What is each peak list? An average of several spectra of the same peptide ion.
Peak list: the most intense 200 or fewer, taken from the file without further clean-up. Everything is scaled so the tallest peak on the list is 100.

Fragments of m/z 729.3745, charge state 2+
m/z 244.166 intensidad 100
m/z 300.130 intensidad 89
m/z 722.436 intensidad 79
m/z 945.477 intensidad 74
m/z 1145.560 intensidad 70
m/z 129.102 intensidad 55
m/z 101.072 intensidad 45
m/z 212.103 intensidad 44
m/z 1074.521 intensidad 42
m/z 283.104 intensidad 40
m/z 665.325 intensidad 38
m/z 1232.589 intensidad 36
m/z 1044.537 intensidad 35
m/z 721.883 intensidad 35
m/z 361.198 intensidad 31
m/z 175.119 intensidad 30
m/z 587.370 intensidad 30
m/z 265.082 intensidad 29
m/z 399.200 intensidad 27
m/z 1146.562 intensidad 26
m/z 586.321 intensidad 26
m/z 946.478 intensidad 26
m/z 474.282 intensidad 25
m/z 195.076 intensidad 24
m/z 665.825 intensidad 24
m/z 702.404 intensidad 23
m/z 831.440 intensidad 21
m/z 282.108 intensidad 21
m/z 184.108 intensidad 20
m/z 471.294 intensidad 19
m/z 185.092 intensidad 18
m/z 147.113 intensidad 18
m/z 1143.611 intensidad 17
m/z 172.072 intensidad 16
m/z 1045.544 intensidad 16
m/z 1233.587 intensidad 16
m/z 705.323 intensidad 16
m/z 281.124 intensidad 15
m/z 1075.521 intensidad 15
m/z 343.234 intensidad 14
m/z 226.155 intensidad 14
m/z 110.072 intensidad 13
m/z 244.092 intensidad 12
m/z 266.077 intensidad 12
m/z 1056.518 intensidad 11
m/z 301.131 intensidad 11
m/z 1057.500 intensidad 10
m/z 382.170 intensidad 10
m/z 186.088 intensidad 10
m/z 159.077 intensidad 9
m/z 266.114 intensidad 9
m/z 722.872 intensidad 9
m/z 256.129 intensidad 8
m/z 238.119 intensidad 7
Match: NGQVVDM[Oxidation]LNGAVPK 99%
PTMs: oxidation on M7
Chemical formula: C61H104N18O21S
Calculated mass: 1456.7344 Da
Organism: Escherichia coli
Residues whose order the peaks leave open: N1-G2, V5-N9, G10-A11
Fragment assignments: 101.07 immonium Q, 129.10 y1-H2O, 147.11 y1, 172.07 b2, 226.16 y2-H2O, 244.17 y2, 283.10 b3-NH3, 300.13 b3, 301.13 b3 isotope, 343.23 y3, 382.17 b4-NH3, 399.20 b4, 471.29 y5

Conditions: Species sampled: Escherichia coli. Fragmentation was carried out by HCD.